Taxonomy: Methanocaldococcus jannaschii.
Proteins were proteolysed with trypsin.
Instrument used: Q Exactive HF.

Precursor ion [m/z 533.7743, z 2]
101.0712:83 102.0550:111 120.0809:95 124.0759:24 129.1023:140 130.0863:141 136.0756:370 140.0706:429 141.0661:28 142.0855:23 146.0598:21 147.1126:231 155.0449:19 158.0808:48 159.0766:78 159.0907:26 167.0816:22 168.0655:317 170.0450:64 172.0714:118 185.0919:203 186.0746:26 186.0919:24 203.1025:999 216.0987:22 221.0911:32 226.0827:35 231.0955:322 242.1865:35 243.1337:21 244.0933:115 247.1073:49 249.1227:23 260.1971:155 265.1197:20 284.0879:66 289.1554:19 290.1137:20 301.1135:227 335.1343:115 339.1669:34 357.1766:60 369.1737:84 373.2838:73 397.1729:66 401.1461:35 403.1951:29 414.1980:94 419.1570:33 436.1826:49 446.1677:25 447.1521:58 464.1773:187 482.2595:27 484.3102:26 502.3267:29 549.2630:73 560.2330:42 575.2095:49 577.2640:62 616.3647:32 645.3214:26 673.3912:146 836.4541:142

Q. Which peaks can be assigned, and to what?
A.
- 102.06: immonium E
- 129.10: y1-H2O
- 130.09: y1-NH3
- 136.08: immonium Y
- 147.11: y1
- 172.07: internal GN
- 203.10: a2
- 216.10: internal NE-CO
- 221.09: internal YG
- 226.08: internal NE-H2O
- 231.10: b2
- 242.19: y2-H2O
- 243.13: internal EI
- 244.09: internal NE
- 260.20: y2
- 301.11: internal GNE
- 335.13: internal YGN
- 339.17: internal NEI-H2O
- 357.18: internal NEI
- 373.28: y3
- 414.20: internal GNEI
- 464.18: internal EYGN
- 484.31: y4-H2O
- 502.33: y4
- 616.36: y5
- 673.39: y6
- 836.45: y7

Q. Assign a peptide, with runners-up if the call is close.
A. TEYGNEILK, firm, 99%

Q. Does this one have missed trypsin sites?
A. No site was missed.

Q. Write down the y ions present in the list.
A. y1, y2, y3, y4, y5, y6 and y7.

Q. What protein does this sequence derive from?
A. GMP synthase [glutamine-hydrolyzing] subunit A (guaAA, Q58970), residues 169 to 177.